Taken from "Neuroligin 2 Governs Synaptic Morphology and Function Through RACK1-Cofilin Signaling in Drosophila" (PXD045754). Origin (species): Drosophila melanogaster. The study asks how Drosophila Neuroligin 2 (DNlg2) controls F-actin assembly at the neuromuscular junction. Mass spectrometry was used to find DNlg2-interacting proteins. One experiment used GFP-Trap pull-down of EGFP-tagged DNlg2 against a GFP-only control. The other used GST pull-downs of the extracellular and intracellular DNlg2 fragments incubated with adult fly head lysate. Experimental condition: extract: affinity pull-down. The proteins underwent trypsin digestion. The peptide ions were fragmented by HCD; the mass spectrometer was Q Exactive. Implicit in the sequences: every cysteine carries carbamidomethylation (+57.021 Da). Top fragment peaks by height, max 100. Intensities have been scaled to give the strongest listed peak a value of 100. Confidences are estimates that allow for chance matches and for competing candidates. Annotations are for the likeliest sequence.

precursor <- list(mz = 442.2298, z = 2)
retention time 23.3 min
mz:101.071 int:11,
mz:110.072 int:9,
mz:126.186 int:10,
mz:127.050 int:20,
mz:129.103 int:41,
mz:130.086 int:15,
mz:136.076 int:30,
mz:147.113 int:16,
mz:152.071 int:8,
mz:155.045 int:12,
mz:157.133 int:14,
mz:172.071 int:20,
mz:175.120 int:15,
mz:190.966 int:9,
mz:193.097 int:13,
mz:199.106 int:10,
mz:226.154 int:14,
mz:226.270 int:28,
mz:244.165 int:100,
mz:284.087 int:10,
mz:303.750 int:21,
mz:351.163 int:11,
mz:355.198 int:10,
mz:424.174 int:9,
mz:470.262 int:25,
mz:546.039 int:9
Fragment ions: y1 (147.113), y2 (244.165), y4 (470.262), b2 (172.071), y1-H2O (129.103), y1-NH3 (130.086), y2-H2O (226.154), y3-H2O (355.198), b2-NH3 (155.045), b3-NH3 (284.087)
Peptide matches:
1) GNELPEPK, probability 0.98
Mods: none | Calculated mass: 882.4447 Da | Precursor mass error: +0.4 ppm | Explained intensity: 53% | Protein match: Atlastin (atl, Q9VC57) | Observed mass: 882.445 Da | Residues the ladder does not order: G1-N2, E3-L4, P5-E6